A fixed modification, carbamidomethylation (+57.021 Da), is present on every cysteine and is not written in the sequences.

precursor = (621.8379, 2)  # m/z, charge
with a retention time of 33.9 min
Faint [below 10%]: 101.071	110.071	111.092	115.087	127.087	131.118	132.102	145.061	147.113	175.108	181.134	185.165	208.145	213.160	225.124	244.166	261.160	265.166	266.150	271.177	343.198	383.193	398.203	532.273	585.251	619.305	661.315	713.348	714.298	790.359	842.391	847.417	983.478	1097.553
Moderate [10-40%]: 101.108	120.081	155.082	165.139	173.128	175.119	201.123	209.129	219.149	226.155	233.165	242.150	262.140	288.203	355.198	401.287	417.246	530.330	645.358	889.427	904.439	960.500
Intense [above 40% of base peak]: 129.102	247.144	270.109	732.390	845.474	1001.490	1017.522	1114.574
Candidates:
1. KPGDLSDELRI: 99%
PTMs: none; Theoretical neutral mass: 1241.6616 Da; Protein match: Splicing factor 3B subunit 2 (SF3B2, Q13435); Protein's organism: Homo sapiens; Measured neutral mass: 1241.661 Da; Residues the ladder does not order: none
Matched peaks: 132.102 y1; 288.203 y2; 401.287 y3; 530.330 y4; 645.358 y5; 732.390 y6; 845.474 y7; 960.500 y8; 1017.522 y9; 1114.574 y10; 226.155 b2; 398.203 b4; 713.348 b7; 842.391 b8; 271.177 y2-NH3; 1097.553 y10-NH3; 208.145 b2-H2O; 209.129 b2-NH3; 265.166 b3-H2O; 266.150 b3-NH3; 247.144 b5-H2O 2+; 101.108 a1; 127.087 int. PG-CO; 155.082 int. PG; 173.128 int. LS-CO; 201.123 int. LS; 270.109 int. PGD; 383.193 int. PGDL; 585.251 int. PGDLSD

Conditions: The sample derives from Homo sapiens. Recorded for this sample: clinical group: histologically normal; time: adult; material: monocytes; extract: basic reversed-phase peptide fractionation; method: basic reversed-phase fractionation, LTQ Orbitrap Velos; fraction: 18. Fragmentation was carried out by HCD.